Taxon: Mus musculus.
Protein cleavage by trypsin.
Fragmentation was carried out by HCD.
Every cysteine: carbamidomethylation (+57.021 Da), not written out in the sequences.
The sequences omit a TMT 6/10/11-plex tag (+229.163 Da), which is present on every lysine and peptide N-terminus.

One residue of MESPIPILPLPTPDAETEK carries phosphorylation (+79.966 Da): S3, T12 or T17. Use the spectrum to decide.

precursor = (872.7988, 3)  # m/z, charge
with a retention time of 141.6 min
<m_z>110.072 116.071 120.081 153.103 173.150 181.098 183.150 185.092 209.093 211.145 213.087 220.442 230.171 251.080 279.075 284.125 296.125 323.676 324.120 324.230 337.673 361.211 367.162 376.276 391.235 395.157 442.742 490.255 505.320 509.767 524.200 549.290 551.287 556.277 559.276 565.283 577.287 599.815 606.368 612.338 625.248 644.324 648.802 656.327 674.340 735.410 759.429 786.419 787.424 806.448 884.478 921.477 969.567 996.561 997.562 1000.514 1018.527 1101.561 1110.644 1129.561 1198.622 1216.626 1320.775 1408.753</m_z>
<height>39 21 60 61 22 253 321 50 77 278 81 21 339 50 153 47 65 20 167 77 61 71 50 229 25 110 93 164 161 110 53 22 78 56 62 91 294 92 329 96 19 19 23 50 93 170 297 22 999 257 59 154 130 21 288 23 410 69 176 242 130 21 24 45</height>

MESPIPILPLPT(+79.97)PDAETEK, modified at T12. The site that agrees with y_3 at 606.368, y_5 at 806.448 and y_7 at 1018.527 is T12 and not T17. b_3 at 577.287, b_5 at 787.424 and b_7 at 997.562 can be explained by T12 but not by S3.

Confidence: near certain, 99%
Matched peaks:
| m/z | ion |
|---|---|
| 183.15 | internal PI-CO |
| 185.09 | internal SP |
| 211.15 | internal PI |
| 213.09 | internal PD |
| 230.17 | whole tag |
| 251.08 | internal PT(+79.97)-CO |
| 279.08 | internal PT(+79.97) |
| 284.13 | internal PDA |
| 324.23 | internal IPI |
| 361.21 | b_1 |
| 376.28 | y_1 |
| 490.26 | b_2 |
| 505.32 | y_2 |
| 509.77 | y_7^2+ |
| 549.29 | a_3 |
| 551.29 | y_8-H3PO4^2+ |
| 559.28 | b_3-H2O |
| 577.29 | b_3 |
| 599.82 | y_9-H3PO4^2+ |
| 606.37 | y_3 |
| 648.80 | y_9^2+ |
| 656.33 | b_4-H2O |
| 674.34 | b_4 |
| 735.41 | y_4 |
| 759.43 | a_5 |
| 787.42 | b_5 |
| 806.45 | y_5 |
| 884.48 | b_6 |
| 921.48 | y_6 |
| 969.57 | a_7 |
| 997.56 | b_7 |
| 1000.51 | y_7-H2O |
| 1018.53 | y_7 |
| 1101.56 | y_8-H3PO4 |
| 1110.64 | b_8 |
| 1198.62 | y_9-H3PO4 |
| 1320.78 | b_10 |
| 1408.75 | y_11-H3PO4 |